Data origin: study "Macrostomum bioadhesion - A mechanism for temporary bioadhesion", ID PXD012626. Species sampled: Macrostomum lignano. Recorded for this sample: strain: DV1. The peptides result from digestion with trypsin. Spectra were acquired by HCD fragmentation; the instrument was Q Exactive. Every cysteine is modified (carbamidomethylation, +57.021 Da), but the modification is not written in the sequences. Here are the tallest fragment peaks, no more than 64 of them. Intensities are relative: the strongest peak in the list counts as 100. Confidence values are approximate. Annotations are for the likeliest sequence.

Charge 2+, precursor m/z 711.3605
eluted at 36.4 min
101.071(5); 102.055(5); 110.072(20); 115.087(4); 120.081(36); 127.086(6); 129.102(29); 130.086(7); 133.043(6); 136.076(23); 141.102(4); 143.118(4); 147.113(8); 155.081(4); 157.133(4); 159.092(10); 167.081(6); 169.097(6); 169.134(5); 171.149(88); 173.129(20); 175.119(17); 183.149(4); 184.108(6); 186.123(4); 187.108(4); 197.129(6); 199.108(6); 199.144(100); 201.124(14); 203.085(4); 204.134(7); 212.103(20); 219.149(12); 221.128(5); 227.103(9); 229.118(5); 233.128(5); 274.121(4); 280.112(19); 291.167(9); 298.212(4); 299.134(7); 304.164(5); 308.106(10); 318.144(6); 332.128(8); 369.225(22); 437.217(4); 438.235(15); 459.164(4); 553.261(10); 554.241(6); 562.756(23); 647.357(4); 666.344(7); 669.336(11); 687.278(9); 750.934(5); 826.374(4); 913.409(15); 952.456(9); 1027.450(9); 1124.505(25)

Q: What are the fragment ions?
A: 147.11 -> y1, 204.13 -> y2, 291.17 -> y3, 438.24 -> y4, 553.26 -> y5, 666.34 -> y6, 826.37 -> y7, 913.41 -> y8, 1027.45 -> y9, 1124.51 -> y10, 562.76 -> y10++, 199.14 -> b2, 298.21 -> b3, 129.10 -> y1-H2O, 130.09 -> y1-NH3, 186.12 -> y2-H2O, 187.11 -> y2-NH3, 554.24 -> y10-NH3++, 171.15 -> a2, 169.13 -> internal VP-CO, 184.11 -> internal PN-CO, 197.13 -> internal VP, 201.12 -> internal LD-CO, 212.10 -> internal PN, 229.12 -> internal LD, 274.12 -> internal CL, 299.13 -> internal PNS, 459.16 -> internal PNSC, 687.28 -> internal PNSCLD, 120.08 -> Imm-F, 133.04 -> Imm-C(cam)

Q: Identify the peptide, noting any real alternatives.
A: {"VVVPNSCLDFSGK": "99%"}